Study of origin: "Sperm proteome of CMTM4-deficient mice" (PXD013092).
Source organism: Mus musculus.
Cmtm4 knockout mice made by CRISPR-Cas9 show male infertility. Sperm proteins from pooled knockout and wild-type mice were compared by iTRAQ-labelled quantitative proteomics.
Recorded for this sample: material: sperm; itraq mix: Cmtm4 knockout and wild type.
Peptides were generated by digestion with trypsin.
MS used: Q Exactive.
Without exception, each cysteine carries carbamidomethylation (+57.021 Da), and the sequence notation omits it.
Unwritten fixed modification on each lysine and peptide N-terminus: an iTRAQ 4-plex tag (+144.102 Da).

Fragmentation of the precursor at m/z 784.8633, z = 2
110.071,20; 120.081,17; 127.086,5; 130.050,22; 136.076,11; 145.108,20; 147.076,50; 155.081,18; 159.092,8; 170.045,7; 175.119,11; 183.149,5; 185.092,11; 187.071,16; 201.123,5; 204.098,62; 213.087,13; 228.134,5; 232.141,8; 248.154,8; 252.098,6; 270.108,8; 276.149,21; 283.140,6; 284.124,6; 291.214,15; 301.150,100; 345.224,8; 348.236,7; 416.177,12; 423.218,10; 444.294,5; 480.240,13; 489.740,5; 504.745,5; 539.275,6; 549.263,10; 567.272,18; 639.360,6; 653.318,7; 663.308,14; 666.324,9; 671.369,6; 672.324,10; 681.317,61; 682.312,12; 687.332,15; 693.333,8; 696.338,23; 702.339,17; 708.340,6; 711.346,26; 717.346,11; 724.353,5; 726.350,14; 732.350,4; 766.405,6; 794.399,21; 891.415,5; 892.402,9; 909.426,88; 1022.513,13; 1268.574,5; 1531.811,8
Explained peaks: 120.081 immonium F, 127.086 PG-CO internal, 130.050 y1-NH3, 145.108 whole tag, 147.076 y1, 155.081 PG internal, 185.092 DP-CO internal, 187.071 y2-NH3, 204.098 y2, 213.087 DP internal, 228.134 NL internal, 248.154 a1, 270.108 DPG internal, 276.149 b1, 283.140 y3-H2O, 284.124 y3-NH3, 301.150 y3, 416.177 y4, 423.218 b2, 480.240 b3, 539.275 a4, 549.263 b4-H2O, 567.272 b4, 653.318 a5, 663.308 b5-H2O, 681.317 b5, 766.405 a6, 794.399 b6, 891.415 b7-H2O, 892.402 b7-NH3, 909.426 b7, 1022.513 b8, 1268.574 b10
Top candidate: MFGSNLDLMDPGQ, 99%
Mods: only the fixed ones; Elemental formula: C64[13C]3H105N16[15N]O22S2; Error: -0.8 ppm; Explained intensity: 69%; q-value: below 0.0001; Protein match: cAMP-dependent protein kinase type II-alpha regulatory subunit (Prkar2a, P12367); Location: 389-401; Observed mass: 1567.712 Da; Residues the ladder does not order: none